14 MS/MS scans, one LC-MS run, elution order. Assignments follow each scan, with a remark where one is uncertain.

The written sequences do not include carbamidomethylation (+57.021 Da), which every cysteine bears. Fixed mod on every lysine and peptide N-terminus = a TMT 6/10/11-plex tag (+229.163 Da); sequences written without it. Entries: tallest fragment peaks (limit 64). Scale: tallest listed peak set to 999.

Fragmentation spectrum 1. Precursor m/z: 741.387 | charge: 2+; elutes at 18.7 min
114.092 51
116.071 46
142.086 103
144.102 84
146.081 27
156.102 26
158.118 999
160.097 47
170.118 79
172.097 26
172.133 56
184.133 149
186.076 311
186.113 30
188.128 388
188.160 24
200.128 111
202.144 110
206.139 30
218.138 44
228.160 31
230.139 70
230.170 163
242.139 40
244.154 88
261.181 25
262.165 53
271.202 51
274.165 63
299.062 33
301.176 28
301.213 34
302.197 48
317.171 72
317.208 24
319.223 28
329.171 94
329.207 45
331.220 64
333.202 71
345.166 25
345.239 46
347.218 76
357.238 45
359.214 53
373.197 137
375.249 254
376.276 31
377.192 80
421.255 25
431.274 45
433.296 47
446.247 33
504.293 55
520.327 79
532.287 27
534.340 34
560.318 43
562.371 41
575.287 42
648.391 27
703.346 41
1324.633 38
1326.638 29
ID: ESQ[+0.9840]QMQSGK [good]
Intensity explained: 11%
Bond coverage: 8 of 8
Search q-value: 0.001
Peak annotations: 376.276 is y1 | 433.296 is y2 | 520.327 is y3 | 648.391 is y4 | 359.214 is b1 | 446.247 is b2 | 575.287 is b3 | 703.346 is b4 | 331.220 is a1 | 230.170 is whole tag

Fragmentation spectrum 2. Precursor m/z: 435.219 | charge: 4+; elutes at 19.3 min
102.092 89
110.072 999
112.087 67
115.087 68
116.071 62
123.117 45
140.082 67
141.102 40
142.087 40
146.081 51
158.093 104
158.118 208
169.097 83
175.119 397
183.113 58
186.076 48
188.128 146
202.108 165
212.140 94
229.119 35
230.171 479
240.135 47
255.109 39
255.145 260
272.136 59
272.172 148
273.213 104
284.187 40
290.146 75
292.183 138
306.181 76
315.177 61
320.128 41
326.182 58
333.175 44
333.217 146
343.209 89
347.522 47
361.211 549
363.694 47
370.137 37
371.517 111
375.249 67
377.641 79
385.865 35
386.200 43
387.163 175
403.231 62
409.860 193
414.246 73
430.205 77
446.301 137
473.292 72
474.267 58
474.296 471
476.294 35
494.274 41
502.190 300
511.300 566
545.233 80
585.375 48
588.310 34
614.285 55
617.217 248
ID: MLHDN[+0.9840]RDDPAAPR [fair]; else MLHDNR[+0.9840]DDPAAPR [speculative]
Peak annotations (first sequence): 175.119 is y1 | 272.172 is y2 | 343.209 is y3 | 414.246 is y4 | 511.300 is y5 | 361.211 is b1 | 474.296 is b2 | 306.181 is b3++ | 363.694 is b4++ | 333.175 is b6+++ | 371.517 is b7+++ | 614.285 is b8++ | 409.860 is b8+++ | 158.093 is y1-NH3 | 255.145 is y2-NH3 | 326.182 is y3-NH3 | 494.274 is y5-NH3 | 333.217 is a1 | 446.301 is a2 | 141.102 is PA-CO internal | 169.097 is PA internal | 240.135 is PAA internal | 272.136 is N[+0.9840]R internal | 387.163 is DN[+0.9840]R internal | 502.190 is DN[+0.9840]RD internal | 110.072 is immonium H | 112.087 is immonium R-NH3 | 230.171 is whole tag

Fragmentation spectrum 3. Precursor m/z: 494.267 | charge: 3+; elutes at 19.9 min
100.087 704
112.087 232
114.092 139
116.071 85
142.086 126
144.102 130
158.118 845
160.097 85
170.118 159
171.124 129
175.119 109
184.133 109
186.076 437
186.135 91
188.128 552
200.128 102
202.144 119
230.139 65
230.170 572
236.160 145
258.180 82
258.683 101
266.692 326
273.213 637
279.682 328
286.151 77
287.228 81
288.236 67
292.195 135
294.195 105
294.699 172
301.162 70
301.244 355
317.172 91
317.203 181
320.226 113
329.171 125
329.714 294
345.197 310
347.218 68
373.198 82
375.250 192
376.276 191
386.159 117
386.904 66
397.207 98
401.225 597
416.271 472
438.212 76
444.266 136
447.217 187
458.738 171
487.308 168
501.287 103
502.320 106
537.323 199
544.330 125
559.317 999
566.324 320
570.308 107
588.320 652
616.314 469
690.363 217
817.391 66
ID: SVAGGGTM[+15.9949]SVNVR via the M+1 peak [speculative]
Peak annotations: 175.119 is y1 | 317.203 is b1 | 416.271 is b2 | 487.308 is b3 | 544.330 is b4 | 112.087 is immonium R-NH3 | 230.170 is whole tag

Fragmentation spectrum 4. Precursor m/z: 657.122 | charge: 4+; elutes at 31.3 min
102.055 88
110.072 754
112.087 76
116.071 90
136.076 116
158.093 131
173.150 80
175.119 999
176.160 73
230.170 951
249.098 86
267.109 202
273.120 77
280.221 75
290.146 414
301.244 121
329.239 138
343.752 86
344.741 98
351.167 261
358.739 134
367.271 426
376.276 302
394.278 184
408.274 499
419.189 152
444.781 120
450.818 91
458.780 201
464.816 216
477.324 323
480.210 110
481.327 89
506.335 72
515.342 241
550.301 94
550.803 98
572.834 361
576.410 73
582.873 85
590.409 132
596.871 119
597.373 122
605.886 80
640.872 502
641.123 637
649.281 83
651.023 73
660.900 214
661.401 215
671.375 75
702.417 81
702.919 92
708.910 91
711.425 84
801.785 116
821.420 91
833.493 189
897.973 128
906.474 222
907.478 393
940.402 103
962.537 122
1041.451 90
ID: KEAELDM[+15.9949]NEELDKK via the M+1 peak [fair]
Peak annotations: 376.276 is y1 | 367.271 is y2++ | 481.327 is y4++ | 358.739 is b2++ | 458.780 is b4++ | 572.834 is b6++ | 640.872 is prec-CH4SO++++ | 102.055 is immonium E | 230.170 is whole tag | 641.123 is prec-CH4SO++++ iso1

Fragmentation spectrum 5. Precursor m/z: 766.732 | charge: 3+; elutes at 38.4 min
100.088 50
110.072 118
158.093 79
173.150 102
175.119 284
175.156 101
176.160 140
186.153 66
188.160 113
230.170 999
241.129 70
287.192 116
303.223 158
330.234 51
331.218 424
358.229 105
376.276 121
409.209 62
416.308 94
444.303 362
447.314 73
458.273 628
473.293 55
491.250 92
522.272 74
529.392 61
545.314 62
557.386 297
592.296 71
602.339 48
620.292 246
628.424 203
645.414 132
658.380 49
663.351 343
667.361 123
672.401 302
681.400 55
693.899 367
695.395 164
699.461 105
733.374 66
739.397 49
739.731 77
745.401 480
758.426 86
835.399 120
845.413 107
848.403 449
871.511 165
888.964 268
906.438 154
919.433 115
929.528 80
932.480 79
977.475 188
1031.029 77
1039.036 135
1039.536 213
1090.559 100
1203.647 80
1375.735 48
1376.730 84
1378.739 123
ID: TCEIDALKGTNDSLM[+15.9949]R [firm]
Intensity explained: 46%
Bond coverage: 10 of 15
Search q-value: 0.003
Peptide ends: one end was not made by the enzyme
Peak annotations: 175.119 is y1 | 522.272 is y4 | 331.218 is b1 | 491.250 is b2 | 620.292 is b3 | 733.374 is b4 | 848.403 is b5 | 919.433 is b6 | 695.395 is b8++ | 888.964 is b12++ | 932.480 is b13++ | 158.093 is y1-NH3 | 458.273 is y4-CH4SO | 845.413 is y8-CH4SO | 303.223 is a1 | 592.296 is a3 | 745.401 is prec-CH4SO+++ | 230.170 is whole tag

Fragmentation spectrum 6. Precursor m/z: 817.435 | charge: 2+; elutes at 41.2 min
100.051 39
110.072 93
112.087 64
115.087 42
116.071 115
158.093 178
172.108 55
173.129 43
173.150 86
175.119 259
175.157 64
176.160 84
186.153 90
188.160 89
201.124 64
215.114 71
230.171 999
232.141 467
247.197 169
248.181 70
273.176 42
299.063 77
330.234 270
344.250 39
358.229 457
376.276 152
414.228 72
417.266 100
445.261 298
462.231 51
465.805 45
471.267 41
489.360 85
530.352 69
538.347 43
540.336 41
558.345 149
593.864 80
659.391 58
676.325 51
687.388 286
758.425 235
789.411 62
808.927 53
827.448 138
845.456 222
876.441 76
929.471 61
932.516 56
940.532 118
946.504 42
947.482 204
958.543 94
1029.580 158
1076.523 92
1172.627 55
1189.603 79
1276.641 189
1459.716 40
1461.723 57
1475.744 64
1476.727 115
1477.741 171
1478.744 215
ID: QSLEASLAE[+14.0157]TEGR [good]
Intensity explained: 71%
Bond coverage: 11 of 12
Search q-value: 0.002
Peak annotations: 175.119 is y1 | 232.141 is y2 | 462.231 is y4 | 676.325 is y6 | 789.411 is y7 | 876.441 is y8 | 947.482 is y9 | 1076.523 is y10 | 1189.603 is y11 | 1276.641 is y12 | 358.229 is b1 | 445.261 is b2 | 558.345 is b3 | 687.388 is b4 | 758.425 is b5 | 845.456 is b6 | 958.543 is b7 | 1029.580 is b8 | 1172.627 is b9 | 158.093 is y1-NH3 | 215.114 is y2-NH3 | 929.471 is y9-H2O | 540.336 is b3-H2O | 827.448 is b6-H2O | 940.532 is b7-H2O | 330.234 is a1 | 417.266 is a2 | 530.352 is a3 | 659.391 is a4 | 808.927 is prec-NH3++ | 173.129 is SL-CO internal | 201.124 is SL internal | 112.087 is immonium R-NH3 | 230.171 is whole tag

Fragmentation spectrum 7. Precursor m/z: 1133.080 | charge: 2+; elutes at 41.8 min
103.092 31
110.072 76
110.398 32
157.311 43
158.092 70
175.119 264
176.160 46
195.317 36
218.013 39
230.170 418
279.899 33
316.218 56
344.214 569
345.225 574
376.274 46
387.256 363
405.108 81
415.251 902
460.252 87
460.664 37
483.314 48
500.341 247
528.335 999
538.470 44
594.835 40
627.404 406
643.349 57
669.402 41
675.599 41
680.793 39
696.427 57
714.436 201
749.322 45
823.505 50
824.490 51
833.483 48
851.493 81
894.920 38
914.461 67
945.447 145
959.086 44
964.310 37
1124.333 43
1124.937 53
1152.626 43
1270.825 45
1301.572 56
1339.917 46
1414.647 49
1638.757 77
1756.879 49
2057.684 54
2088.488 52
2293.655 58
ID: NALVSHLD[-18.0106]GTTPVCEDIGR [fair]; else NALVSHLDGT[-18.0106]TPVCEDIGR [speculative]; else NALVSHLDGTT[-18.0106]PVCEDIGR [speculative]
Peak annotations (first sequence): 175.119 is y1 | 345.225 is y3 | 460.252 is y4 | 749.322 is y6 | 945.447 is y8 | 1301.572 is y12 | 1638.757 is y15 | 344.214 is b1 | 415.251 is b2 | 528.335 is b3 | 627.404 is b4 | 714.436 is b5 | 851.493 is b6 | 158.092 is y1-NH3 | 696.427 is b5-H2O | 833.483 is b6-H2O | 316.218 is a1 | 387.256 is a2 | 500.341 is a3 | 823.505 is a6 | 405.108 is CED internal | 110.072 is immonium H | 230.170 is whole tag

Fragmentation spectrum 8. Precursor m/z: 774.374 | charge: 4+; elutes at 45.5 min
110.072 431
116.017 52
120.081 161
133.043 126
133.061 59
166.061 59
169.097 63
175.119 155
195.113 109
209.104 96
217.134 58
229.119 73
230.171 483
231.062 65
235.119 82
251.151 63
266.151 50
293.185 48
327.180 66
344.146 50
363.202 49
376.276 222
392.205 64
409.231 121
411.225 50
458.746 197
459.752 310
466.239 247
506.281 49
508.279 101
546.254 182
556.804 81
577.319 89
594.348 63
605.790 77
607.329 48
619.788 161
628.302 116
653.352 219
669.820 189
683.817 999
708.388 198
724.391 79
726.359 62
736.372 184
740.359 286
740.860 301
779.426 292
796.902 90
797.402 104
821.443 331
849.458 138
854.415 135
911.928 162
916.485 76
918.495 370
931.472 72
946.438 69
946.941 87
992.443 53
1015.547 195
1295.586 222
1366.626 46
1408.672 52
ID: TAREEDCFQILDDCPPPPAPFPHR [firm]
Intensity explained: 71%
Bond coverage: 16 of 23
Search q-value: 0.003
Peptide ends: one end was not made by the enzyme
Peak annotations: 175.119 is y1 | 409.231 is y3 | 653.352 is y5 | 327.180 is y5++ | 724.391 is y6 | 821.443 is y7 | 411.225 is y7++ | 918.495 is y8 | 459.752 is y8++ | 1015.547 is y9 | 508.279 is y9++ | 556.804 is y10++ | 931.472 is b6 | 466.239 is b6++ | 546.254 is b7++ | 619.788 is b8++ | 1366.626 is b9 | 683.817 is b9++ | 740.359 is b10++ | 796.902 is b11++ | 854.415 is b12++ | 911.928 is b13++ | 392.205 is y3-NH3 | 628.302 is y11-NH3++ | 169.097 is PA internal | 195.113 is PP internal | 229.119 is LD internal | 231.062 is DD internal | 235.119 is PH internal | 266.151 is PPA internal | 344.146 is LDD internal | 363.202 is PPPA internal | 607.329 is PPPAPF internal | 110.072 is immonium H | 120.081 is immonium F | 133.043 is immonium C(cam) | 230.171 is whole tag | 740.860 is b10++ iso1 | 797.402 is b11++ iso1

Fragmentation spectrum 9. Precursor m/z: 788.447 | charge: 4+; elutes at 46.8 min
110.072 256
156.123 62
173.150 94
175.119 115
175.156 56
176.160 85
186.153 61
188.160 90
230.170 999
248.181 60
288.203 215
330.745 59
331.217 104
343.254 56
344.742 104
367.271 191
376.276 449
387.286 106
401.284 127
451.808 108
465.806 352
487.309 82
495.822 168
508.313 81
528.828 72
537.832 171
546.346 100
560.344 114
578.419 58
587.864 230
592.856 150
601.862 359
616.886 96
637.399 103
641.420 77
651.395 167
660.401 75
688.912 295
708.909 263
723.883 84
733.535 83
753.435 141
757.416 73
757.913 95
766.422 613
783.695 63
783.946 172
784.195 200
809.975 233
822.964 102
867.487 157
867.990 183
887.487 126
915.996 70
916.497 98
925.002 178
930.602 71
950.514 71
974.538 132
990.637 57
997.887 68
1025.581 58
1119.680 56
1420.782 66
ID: SKLEQQVDDLESSLEQEKK via the M+1 peak [tentative]; else SKLEQQ[+0.9840]VDDLESSLEQEKK [speculative]; else SKLEQ[+0.9840]QVDDLESSLEQEKK [speculative]
Peak annotations (first sequence): 376.276 is y1 | 733.535 is y2 | 367.271 is y2++ | 990.637 is y4 | 495.822 is y4++ | 1119.680 is y5 | 560.344 is y5++ | 616.886 is y6++ | 660.401 is y7++ | 915.996 is b12++ | 487.309 is y4-NH3++ | 651.395 is y7-H2O++ | 950.514 is b13-H2O++ | 783.695 is prec-H2O++++ | 783.946 is prec-NH3++++ | 230.170 is whole tag | 784.195 is prec-NH3++++ iso1 | 916.497 is b12++ iso1

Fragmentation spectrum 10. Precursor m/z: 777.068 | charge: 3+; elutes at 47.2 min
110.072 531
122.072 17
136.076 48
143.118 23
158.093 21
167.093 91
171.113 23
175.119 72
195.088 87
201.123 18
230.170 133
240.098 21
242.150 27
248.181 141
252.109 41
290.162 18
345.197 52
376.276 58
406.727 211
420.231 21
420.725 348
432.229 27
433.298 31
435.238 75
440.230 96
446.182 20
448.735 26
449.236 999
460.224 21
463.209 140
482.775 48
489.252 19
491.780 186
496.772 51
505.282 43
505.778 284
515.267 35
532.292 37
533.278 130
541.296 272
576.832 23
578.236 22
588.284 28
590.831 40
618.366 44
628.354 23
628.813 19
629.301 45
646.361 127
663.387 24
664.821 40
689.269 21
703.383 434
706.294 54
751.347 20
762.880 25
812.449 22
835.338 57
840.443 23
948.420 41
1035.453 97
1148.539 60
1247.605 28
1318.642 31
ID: DSTIGHGLAVLSLEQDCQR via the M+1 peak [firm]
Intensity explained: 80%
Bond coverage: 17 of 18
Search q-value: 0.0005
Peak annotations: 175.119 is y1 | 463.209 is y3 | 578.236 is y4 | 706.294 is y5 | 835.338 is y6 | 948.420 is y7 | 1035.453 is y8 | 1148.539 is y9 | 1247.605 is y10 | 1318.642 is y11 | 345.197 is b1 | 432.229 is b2 | 533.278 is b3 | 646.361 is b4 | 703.383 is b5 | 840.443 is b6 | 420.725 is b6++ | 449.236 is b7++ | 505.778 is b8++ | 541.296 is b9++ | 590.831 is b10++ | 158.093 is y1-NH3 | 446.182 is y3-NH3 | 689.269 is y5-NH3 | 515.267 is b3-H2O | 628.354 is b4-H2O | 440.230 is b7-H2O++ | 496.772 is b8-H2O++ | 532.292 is b9-H2O++ | 505.282 is a3 | 618.366 is a4 | 812.449 is a6 | 143.118 is IG-CO internal | 167.093 is GH-CO internal | 171.113 is IG internal | 195.088 is GH internal | 201.123 is LS internal | 242.150 is GLA internal | 252.109 is GHG internal | 110.072 is immonium H | 230.170 is whole tag

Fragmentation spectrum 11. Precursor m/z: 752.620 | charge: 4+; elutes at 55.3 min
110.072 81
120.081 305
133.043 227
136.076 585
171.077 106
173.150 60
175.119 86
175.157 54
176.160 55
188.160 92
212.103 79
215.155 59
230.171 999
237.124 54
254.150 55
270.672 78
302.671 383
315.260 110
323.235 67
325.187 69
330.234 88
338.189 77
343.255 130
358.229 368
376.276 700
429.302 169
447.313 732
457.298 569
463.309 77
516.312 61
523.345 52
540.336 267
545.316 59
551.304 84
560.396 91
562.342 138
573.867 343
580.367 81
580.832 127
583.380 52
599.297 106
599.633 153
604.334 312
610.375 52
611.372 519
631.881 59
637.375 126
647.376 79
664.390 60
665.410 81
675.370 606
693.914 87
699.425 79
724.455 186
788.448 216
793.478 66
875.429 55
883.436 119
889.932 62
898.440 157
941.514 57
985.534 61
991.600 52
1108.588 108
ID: QVM[+15.9949]ALCTYPNLLNSPSFPEDAK, carrying a calcium ion in place of two protons (+37.947 Da) at an undetermined site [tentative]
Peak annotations: 376.276 is y1 | 447.313 is y2 | 562.342 is y3 | 898.440 is y14++ | 358.229 is b1 | 457.298 is b2 | 604.334 is b3 | 675.370 is b4 | 788.448 is b5 | 545.316 is y3-NH3 | 889.932 is y14-NH3++ | 540.336 is b3-CH4SO | 611.372 is b4-CH4SO | 724.455 is b5-CH4SO | 985.534 is b7-CH4SO | 330.234 is a1 | 429.302 is a2 | 647.376 is a4 | 212.103 is PN internal | 325.187 is PNL internal | 120.081 is immonium F | 133.043 is immonium C(cam) | 136.076 is immonium Y | 230.171 is whole tag

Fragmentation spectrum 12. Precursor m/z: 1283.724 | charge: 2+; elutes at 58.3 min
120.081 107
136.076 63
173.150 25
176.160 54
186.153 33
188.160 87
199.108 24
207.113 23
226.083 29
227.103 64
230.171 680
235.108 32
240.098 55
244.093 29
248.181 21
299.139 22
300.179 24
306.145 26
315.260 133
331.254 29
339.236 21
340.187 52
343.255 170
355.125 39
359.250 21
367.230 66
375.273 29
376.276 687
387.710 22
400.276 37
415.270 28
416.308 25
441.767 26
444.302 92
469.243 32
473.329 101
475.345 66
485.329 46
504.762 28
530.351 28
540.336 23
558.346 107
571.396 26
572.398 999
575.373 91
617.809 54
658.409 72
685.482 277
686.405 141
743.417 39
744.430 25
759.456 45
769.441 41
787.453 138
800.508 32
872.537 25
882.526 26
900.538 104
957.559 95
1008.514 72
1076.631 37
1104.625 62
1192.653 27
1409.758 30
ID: LTNQTLGFSFAVEQDIPVK via the M+1 peak [firm]
Intensity explained: 76%
Bond coverage: 14 of 18
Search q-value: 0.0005
Peak annotations: 376.276 is y1 | 475.345 is y2 | 572.398 is y3 | 685.482 is y4 | 800.508 is y5 | 343.255 is b1 | 444.302 is b2 | 558.346 is b3 | 686.405 is b4 | 787.453 is b5 | 900.538 is b6 | 957.559 is b7 | 1104.625 is b8 | 1409.758 is b11 | 359.250 is y1-NH3 | 540.336 is b3-H2O | 769.441 is b5-H2O | 882.526 is b6-H2O | 315.260 is a1 | 416.308 is a2 | 530.351 is a3 | 658.409 is a4 | 759.456 is a5 | 872.537 is a6 | 1076.631 is a8 | 207.113 is FS-CO internal | 235.108 is FS internal | 244.093 is QD internal | 306.145 is SFA internal | 120.081 is immonium F | 230.171 is whole tag

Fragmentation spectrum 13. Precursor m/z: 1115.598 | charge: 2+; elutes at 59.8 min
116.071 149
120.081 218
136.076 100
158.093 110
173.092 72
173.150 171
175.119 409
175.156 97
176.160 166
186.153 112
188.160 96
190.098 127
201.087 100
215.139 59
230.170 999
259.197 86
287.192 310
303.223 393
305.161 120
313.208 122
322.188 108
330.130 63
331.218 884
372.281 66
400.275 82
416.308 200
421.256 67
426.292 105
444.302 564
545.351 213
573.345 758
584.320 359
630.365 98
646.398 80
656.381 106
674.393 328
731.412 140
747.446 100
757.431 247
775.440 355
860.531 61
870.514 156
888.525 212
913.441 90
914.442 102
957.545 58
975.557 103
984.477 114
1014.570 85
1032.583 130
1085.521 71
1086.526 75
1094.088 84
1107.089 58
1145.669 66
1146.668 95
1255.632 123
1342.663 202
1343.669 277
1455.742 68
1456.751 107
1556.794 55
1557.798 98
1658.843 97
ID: TLETTISGLTAGE[+14.0157]EYVFR [tentative]; else TLETTISGLTAGEE[+14.0157]YVFR [tentative]
Peak annotations (first sequence): 175.119 is y1 | 322.188 is y2 | 421.256 is y3 | 584.320 is y4 | 913.441 is y7 | 984.477 is y8 | 1085.521 is y9 | 1255.632 is y11 | 1342.663 is y12 | 1455.742 is y13 | 1556.794 is y14 | 331.218 is b1 | 444.302 is b2 | 573.345 is b3 | 674.393 is b4 | 775.440 is b5 | 888.525 is b6 | 975.557 is b7 | 1032.583 is b8 | 1145.669 is b9 | 158.093 is y1-NH3 | 305.161 is y2-NH3 | 426.292 is b2-H2O | 656.381 is b4-H2O | 757.431 is b5-H2O | 870.514 is b6-H2O | 957.545 is b7-H2O | 1014.570 is b8-H2O | 303.223 is a1 | 416.308 is a2 | 545.351 is a3 | 646.398 is a4 | 747.446 is a5 | 860.531 is a6 | 1107.089 is prec-NH3++ | 173.092 is TA internal | 201.087 is GE[+14.0157] internal | 215.139 is TI internal | 330.130 is GE[+14.0157]E internal | 120.081 is immonium F | 136.076 is immonium Y | 230.170 is whole tag | 914.442 is y7 iso1 | 1086.526 is y9 iso1 | 1343.669 is y12 iso1 | 1456.751 is y13 iso1 | 1557.798 is y14 iso1

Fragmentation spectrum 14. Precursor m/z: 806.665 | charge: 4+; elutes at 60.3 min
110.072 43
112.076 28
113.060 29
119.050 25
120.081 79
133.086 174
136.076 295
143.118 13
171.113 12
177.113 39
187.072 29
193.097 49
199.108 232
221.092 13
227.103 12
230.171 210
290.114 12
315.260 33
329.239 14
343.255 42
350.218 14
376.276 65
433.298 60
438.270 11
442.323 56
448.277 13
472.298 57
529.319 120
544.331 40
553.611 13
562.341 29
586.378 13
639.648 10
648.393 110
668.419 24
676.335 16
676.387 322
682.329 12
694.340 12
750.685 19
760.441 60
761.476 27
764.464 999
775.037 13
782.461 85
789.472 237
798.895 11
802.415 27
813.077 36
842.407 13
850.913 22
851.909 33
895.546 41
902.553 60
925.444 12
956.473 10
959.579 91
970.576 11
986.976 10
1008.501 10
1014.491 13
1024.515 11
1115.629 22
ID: none found

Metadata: Organism of origin: Mus musculus. The sample: strain: C57BL/6 background; material: tibialis anterior muscle; health: mixed: healthy and Duchenne muscular dystrophy models; multiplexed genotypes: wild type, mdx, mdx52 (3 mice each); fraction: IEF fraction 47. Digestion of the proteins employed trypsin. Precursors were fragmented using HCD; instrument: Q Exactive.